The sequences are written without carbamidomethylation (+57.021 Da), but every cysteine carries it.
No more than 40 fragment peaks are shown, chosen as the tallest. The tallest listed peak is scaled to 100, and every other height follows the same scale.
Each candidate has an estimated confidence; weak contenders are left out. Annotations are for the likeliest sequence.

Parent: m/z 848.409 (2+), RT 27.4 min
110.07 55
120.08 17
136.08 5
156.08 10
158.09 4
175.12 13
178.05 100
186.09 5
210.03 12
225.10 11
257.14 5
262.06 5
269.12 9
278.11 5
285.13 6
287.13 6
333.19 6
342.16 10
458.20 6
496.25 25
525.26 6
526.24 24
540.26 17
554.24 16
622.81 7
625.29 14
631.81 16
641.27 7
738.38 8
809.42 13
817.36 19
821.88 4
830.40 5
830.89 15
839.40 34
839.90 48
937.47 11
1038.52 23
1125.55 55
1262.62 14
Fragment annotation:
y1: 175.12
y3: 333.19
y4: 496.25
y5: 625.29
y6: 738.38
y7: 809.42
y8: 937.47
y9: 1038.52
y10: 1125.55
y11: 1262.62
y11^2+: 631.81
b2: 186.09
b3: 287.13
y11-H2O^2+: 622.81
b3-H2O: 269.12
b5-NH3: 554.24
b6-NH3: 641.27
a2: 158.09
p-H2O^2+: 839.40
p-NH3^2+: 839.90
internal HS: 225.10
internal FH-CO: 257.14
internal FH: 285.13
imm. H: 110.07
imm. F: 120.08
imm. Y: 136.08
Likeliest peptide: QGTFHSTQAIEYGTR
Conf.: 0.99
Mods: none
Matched intensity: 65%
Observed mass: 1694.803 Da
Order taken from the database: Q1-G2, G13-T14

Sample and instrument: The sample under study is from Macrostomum lignano. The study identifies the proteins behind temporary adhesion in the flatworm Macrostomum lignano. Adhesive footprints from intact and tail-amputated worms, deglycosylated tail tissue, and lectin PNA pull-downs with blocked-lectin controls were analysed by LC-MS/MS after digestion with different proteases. For digestion, trypsin was used. Spectra were recorded on Q Exactive using HCD fragmentation.